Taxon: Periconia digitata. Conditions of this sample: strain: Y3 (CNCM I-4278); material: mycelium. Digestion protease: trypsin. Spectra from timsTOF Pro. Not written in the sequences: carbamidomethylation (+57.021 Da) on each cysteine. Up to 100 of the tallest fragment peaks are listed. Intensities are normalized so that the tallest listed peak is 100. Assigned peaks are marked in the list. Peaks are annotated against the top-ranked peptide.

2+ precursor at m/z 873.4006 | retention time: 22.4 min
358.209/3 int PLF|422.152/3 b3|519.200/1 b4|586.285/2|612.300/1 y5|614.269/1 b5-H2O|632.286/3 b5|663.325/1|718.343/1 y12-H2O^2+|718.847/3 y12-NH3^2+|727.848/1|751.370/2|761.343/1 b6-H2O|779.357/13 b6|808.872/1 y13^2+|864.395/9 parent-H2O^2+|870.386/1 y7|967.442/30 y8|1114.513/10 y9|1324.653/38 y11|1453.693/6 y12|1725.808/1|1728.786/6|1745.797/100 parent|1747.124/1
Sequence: EYEPLFPEEEHQAK
Estimated confidence: 99%
Chemical formula: C79H112N18O27
Monoisotopic mass: 1744.7944 Da
Species: Periconia digitata
Order not fixed by the main ion series: E10-K14